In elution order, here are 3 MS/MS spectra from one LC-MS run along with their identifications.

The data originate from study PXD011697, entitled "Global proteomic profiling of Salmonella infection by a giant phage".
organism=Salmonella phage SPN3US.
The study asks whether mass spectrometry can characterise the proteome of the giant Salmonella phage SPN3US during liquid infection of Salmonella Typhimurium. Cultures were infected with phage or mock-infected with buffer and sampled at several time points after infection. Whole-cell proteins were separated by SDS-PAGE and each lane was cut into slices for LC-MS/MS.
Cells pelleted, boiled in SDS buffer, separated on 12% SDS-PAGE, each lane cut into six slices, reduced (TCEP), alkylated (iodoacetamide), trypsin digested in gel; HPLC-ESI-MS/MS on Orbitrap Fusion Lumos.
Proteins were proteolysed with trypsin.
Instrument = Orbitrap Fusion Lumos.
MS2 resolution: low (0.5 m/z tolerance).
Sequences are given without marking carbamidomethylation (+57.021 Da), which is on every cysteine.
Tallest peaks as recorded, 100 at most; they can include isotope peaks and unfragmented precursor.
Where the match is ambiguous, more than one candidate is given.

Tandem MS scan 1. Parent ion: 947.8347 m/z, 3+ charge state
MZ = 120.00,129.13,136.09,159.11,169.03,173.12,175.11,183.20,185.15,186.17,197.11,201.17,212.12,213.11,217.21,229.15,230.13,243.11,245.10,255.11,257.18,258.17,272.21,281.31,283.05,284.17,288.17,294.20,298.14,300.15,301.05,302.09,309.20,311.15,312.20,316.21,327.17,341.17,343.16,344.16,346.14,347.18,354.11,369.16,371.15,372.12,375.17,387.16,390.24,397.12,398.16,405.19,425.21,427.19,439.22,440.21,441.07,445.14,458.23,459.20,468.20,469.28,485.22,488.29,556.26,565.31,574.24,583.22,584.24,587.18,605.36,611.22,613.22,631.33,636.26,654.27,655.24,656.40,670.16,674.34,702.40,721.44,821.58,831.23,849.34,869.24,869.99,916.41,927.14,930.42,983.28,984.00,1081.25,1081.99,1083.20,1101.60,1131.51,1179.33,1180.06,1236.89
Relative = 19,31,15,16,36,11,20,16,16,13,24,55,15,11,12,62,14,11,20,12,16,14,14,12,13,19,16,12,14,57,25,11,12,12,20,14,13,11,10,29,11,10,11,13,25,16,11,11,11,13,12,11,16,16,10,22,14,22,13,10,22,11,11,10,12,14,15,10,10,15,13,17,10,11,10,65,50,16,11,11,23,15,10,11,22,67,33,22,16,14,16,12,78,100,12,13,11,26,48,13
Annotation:
mz,ion
1081.25,y21 2+
869.24,y17 2+
654.27,y6
229.15,b2
300.15,b3
201.17,a2
1179.33,y23 2+
371.15,b4
468.20,b5-NH3 or y4-H2O
175.11,y1
983.28,y19 2+
272.21,y2
565.31,y5-H2O or b6-NH3
255.11,y2-NH3
485.22,b5
343.16,a4
583.22,y5
Candidate: DLAANPVPVLDGELVGAMRPGDAPLTPR
Certainty: probable
PTMs: none
Molecular formula: C124H205N35O39S
Matched intensity: 29%
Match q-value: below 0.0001

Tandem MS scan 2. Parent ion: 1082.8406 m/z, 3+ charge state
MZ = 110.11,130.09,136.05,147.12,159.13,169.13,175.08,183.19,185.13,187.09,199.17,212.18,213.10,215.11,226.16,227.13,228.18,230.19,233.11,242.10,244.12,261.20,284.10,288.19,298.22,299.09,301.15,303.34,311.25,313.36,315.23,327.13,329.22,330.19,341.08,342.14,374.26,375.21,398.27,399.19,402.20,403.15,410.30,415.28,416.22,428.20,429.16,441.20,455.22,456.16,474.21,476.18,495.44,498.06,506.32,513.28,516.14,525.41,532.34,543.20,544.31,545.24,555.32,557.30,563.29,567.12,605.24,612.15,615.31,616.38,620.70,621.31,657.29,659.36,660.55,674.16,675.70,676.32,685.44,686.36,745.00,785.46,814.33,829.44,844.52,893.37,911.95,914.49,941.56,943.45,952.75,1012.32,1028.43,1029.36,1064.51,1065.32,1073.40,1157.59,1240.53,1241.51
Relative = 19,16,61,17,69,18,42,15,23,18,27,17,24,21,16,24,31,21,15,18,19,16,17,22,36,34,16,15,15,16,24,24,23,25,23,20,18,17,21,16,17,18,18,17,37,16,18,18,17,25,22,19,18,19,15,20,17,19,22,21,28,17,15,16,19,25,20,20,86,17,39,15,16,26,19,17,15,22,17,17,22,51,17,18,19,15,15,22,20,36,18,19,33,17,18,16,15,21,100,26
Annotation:
mz,ion
1240.53,y11
615.31,y5
159.13,imm. W
136.05,imm. Y
785.46,y7
175.08,y1
620.70,y11 2+
416.22,y3
1028.43,y9
544.31,y4
1241.51,y11 M+1
330.19,b3-H2O
185.13,b2
914.49,y8
676.32,b6
288.19,y2
1064.51,b9
616.38,y5 M+1
1029.36,y9 M+1
Candidate: LAYDNVSDWLENNGTWQPDNEGIAQQIR
Certainty: probable
PTMs: none
Molecular formula: C141H208N40O49
Matched intensity: 32%
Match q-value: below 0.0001

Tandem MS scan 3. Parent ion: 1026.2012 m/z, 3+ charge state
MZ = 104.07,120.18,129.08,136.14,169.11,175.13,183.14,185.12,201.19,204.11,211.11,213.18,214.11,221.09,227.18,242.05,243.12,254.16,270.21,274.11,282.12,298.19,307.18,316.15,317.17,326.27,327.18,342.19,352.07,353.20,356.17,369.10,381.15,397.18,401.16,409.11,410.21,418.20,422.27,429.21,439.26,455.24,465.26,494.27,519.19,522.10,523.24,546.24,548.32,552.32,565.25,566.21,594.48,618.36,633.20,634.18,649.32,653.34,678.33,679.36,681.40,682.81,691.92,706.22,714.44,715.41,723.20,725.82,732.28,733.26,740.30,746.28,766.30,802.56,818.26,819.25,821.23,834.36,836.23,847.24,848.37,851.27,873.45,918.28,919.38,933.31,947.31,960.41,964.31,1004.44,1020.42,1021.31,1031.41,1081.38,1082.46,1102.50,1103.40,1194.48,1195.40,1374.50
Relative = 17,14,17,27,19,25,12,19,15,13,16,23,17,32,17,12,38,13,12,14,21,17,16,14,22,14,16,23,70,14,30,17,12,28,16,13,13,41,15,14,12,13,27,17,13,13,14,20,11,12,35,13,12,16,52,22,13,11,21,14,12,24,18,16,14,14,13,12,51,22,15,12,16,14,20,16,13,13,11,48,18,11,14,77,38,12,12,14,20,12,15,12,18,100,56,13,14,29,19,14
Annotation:
mz,ion
1081.38,y10
918.28,y9
352.07,b3
1082.46,y10 M+1
633.20,y6
732.28,y7
847.24,y8
418.20,y4
919.38,y9 M+1
221.09,b2
1194.48,y11
465.26,b4
136.14,imm. Y
175.13,y1
634.18,y6 M+1
546.24,y5
1195.40,y11 M+1
848.37,y8 M+1
104.07,imm. M
401.16,y4-NH3
1020.42,parent-H2O 3+
353.20,b3 M+1
274.11,y2
960.41,b10
522.10,b5
Candidate: GYMIGPNGAVNLQIIVNQLYADVSQGSVR
Certainty: confident
PTMs: none
Molecular formula: C135H218N38O42S
Matched intensity: 42%
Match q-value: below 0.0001